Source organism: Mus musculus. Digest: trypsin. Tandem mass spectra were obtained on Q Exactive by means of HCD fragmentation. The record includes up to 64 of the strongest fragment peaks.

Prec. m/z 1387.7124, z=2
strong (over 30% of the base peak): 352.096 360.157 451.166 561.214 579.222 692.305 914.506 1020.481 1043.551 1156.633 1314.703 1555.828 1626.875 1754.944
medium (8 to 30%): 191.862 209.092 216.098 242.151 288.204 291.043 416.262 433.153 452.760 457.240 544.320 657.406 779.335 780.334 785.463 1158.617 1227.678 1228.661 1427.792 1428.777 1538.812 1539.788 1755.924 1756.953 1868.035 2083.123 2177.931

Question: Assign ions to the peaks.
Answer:
288.204 y2
416.262 y3
544.320 y4
657.406 y5
785.463 y6
914.506 y7
1043.551 y8
1156.633 y9
1227.678 y10
1314.703 y11
1427.792 y12
1555.828 y13
1626.875 y14
1754.944 y15
1868.035 y16
2083.123 y18
352.096 b2
451.166 b3
579.222 b4
692.305 b5
779.335 b6
1020.481 b8
1538.812 y13-NH3
433.153 b3-H2O
561.214 b4-H2O
216.098 int(SQ)
242.151 int(QL)
457.240 int(QLSQ)

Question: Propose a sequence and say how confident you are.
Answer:
#1 (+27.99)-YC(+57.02)VQLSQIQAQISALEEQLQQIR: highly likely

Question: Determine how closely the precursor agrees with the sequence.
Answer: Calc. m/z 1387.7107, error +1.2 ppm.

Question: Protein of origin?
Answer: Keratin, type I cytoskeletal 10 (KRT10, P13645, Homo sapiens), residues 400 to 422.

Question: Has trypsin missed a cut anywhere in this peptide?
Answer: None were missed.